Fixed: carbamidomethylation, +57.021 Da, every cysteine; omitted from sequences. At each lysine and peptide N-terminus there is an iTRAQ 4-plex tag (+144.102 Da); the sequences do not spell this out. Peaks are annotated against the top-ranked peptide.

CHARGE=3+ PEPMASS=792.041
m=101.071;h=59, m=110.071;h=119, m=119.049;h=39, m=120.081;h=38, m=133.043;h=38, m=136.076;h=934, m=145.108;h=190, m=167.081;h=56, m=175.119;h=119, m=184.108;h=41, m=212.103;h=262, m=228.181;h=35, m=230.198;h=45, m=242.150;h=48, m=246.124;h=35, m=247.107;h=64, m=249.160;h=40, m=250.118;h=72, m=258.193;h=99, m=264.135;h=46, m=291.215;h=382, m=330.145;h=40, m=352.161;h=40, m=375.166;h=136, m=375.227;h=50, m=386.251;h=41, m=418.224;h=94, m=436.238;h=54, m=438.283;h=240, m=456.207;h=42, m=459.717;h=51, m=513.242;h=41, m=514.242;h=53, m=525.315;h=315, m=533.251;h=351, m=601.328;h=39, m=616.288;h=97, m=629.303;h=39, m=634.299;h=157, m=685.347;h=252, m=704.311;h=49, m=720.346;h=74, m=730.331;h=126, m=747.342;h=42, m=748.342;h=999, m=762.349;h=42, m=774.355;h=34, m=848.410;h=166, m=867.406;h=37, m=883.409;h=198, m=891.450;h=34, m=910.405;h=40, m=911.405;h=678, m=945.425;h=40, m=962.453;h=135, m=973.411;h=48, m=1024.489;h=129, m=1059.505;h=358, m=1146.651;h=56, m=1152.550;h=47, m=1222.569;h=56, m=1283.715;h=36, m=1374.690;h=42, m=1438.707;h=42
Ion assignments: 291.215 -> y1 +K; 438.283 -> y2 +F; 525.315 -> y3 +S; 685.347 -> y4 +C; 848.410 -> y5 +Y; 962.453 -> y6 +N; 1059.505 -> y7 +P; 1222.569 -> y8 +Y; 258.193 -> b1 +I; 418.224 -> b2 +C; 533.251 -> b3 +D; 634.299 -> b4 +T; 748.342 -> b5 +N; 911.405 -> b6 +Y; 1024.489 -> b7 +I; 1152.550 -> b8 +Q; 945.425 -> y6-NH3; 616.288 -> b4-H2O; 730.331 -> b5-H2O; 230.198 -> a1; 720.346 -> a5; 883.409 -> a6; 184.108 -> internal-PN-CO; 212.103 -> internal-PN; 242.150 -> internal-IQ; 375.166 -> internal-YPN; 101.071 -> imm(Q); 120.081 -> imm(F); 133.043 -> imm(C(cam)); 136.076 -> imm(Y); 145.108 -> tag ion
Leading candidate: ICDTNYIQYPNYCSFK (confidence 99%)
Modified residues: only the fixed ones
Formula: C101[13C]6H156N24[15N]2O31S2
Species: Mus musculus
Precursor neutral mass: 2373.101 Da

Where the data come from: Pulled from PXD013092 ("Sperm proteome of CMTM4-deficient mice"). In terms of species, the sample is from Mus musculus. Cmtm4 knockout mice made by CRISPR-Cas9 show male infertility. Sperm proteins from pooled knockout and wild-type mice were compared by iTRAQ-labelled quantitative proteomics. Sample conditions: material: sperm; itraq mix: Cmtm4 knockout and wild type. The protease here was trypsin. Data acquired on Q Exactive.